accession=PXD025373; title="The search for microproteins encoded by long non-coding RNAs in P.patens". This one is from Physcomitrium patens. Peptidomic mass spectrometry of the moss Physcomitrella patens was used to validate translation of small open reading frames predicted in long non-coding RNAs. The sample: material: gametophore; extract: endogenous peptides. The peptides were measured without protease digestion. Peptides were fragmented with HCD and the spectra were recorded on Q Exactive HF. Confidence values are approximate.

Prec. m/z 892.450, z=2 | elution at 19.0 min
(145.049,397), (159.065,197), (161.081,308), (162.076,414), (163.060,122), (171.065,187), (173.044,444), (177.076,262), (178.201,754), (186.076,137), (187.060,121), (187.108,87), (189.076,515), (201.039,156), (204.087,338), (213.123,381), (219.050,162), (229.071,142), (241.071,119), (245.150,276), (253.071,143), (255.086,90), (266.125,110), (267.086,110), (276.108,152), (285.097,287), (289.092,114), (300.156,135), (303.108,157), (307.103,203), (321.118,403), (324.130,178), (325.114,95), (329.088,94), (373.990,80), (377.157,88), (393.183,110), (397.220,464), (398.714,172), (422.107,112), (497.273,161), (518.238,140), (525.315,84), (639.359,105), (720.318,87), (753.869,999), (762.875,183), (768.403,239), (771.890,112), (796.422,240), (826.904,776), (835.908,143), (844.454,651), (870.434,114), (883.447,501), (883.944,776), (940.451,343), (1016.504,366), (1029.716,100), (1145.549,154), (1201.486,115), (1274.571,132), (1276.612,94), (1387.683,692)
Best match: SVLTRTADGDEGGKHQL [confident]
Modified residues: none
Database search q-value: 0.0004
Residues whose order the peaks leave open: S1-V2, L3-D8, G9-D10
Matched peaks: 187.108 [b2], 397.220 [y3], 525.315 [y4], 639.359 [y6], 753.869 [b15-18(2+)], 762.875 [b15(2+)], 768.403 [y7], 826.904 [b16(2+)], 844.454 [b8], 883.447 [parent-18(2+)], 883.944 [parent-17(2+)], 940.451 [y9], 1016.504 [b10], 1145.549 [b11], 1387.683 [b14]